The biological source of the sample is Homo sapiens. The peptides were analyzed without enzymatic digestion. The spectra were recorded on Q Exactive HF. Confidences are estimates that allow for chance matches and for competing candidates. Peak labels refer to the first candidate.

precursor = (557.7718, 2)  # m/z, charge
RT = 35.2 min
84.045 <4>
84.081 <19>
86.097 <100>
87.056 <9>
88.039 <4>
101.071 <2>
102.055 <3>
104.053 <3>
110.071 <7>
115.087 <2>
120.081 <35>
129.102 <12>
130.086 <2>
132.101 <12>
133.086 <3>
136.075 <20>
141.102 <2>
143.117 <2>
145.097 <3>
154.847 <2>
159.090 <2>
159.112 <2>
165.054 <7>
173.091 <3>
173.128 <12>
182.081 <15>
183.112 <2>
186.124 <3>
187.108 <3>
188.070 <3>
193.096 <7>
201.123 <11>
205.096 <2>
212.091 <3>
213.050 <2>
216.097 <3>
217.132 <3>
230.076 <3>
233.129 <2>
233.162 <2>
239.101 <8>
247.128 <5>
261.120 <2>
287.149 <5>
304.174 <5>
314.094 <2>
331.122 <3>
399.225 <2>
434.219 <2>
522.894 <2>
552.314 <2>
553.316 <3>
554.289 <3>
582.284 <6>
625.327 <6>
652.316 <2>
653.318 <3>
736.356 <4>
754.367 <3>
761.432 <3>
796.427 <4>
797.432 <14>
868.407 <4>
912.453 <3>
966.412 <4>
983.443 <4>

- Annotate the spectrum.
  132.101 y1+; 247.128 y2+; 304.174 b2+; 582.284 b4+; 653.318 b5+; 754.367 b6+; 868.407 b7+; 983.443 b8+; 287.149 b2-NH3+; 434.219 b3-NH3+; 736.356 b6-H2O+; 966.412 b8-NH3+; 554.289 a4+; 625.327 a5+; 145.097 internal AT-CO; 173.091 internal AT; 216.097 internal TN; 230.076 internal ND; 331.122 internal TND; 86.097 imm. L/I; 87.056 imm. N; 88.039 imm. D; 104.053 imm. M; 120.081 imm. F

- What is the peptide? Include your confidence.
  FRFMATNDL, probability 0.99

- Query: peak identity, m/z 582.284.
  mz=582.284; ion=b4+; description=the first 4 residues (FRFM), charge 1+

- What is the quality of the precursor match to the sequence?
  The m/z calculates to 557.7711, so the error is +1.2 ppm.

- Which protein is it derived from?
  Cullin-associated NEDD8-dissociated protein 1 (CAND1, Q86VP6), residues 22 to 30.

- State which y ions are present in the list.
  y1 and y2.